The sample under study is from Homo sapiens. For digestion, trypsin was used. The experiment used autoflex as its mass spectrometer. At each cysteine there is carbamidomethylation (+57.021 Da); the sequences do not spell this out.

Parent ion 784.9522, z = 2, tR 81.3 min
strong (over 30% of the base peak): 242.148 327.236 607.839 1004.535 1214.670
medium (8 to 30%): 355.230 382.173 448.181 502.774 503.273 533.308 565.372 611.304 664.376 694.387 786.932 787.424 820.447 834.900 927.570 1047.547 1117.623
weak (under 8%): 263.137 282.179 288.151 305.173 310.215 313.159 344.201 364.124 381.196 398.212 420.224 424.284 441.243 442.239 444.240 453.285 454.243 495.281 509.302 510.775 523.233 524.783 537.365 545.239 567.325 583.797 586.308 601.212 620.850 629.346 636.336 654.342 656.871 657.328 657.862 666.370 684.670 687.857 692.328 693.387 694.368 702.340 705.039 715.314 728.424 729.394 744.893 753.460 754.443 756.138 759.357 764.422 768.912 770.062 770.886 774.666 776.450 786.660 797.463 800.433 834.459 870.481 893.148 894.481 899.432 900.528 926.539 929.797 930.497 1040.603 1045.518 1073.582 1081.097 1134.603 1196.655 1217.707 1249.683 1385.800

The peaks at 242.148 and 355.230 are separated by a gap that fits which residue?
Observed difference: 113.082. Matching residue: leucine or isoleucine (L/I). Residue mass: 113.084.

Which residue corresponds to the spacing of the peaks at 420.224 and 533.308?
The residue mass of leucine or isoleucine (L/I) is 113.084, which matches the gap of 113.084.

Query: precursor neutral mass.
M = (m/z − 1.00728) × 2 = 1567.890 Da.

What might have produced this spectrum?
AIGLPLPSSSILSWK (near certain, 99%)

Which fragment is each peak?
242.148 (b3) | 288.151 (int SSI) | 327.236 (a4) | 355.230 (b4) | 420.224 (y3) | 454.243 (y8^2+) | 502.774 (y9^2+) | 533.308 (y4) | 565.372 (b6) | 607.839 (y11^2+) | 664.376 (y12^2+) | 776.450 (precursor-NH3^2+) | 820.447 (y7) | 1004.535 (y9) | 1117.623 (y10) | 1196.655 (y11-H2O) | 1214.670 (y11)